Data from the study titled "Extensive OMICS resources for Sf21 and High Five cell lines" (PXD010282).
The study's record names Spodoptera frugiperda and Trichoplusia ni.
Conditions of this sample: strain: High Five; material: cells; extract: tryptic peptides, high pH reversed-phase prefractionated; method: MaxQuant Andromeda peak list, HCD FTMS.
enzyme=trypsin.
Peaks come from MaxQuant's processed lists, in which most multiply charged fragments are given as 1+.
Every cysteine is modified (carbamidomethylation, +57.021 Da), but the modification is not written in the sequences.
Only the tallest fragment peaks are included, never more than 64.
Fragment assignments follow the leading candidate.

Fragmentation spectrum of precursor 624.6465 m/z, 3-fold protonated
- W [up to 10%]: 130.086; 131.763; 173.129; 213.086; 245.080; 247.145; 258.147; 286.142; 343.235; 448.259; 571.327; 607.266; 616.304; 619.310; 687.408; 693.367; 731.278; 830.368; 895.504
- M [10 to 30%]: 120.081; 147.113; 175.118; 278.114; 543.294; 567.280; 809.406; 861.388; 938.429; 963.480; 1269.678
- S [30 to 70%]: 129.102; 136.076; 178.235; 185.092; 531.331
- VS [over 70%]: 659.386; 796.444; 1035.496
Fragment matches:
175.118  y1 +R
531.331  y5
659.386  y6 +Q
796.444  y7 +H
895.504  y8 +V
448.259  y8^2+
571.327  y10^2+ +VF
693.367  y12^2+ +ED
731.278  b6
830.368  b7 +V
607.266  b10^2+ +FVH
247.145  int(VF)
258.147  int(KE)
120.081  F immonium
ID: [+27.9949]-NDTKEDVFVHQTAIAR - favoured, 80%
Measured neutral mass: 1870.918 Da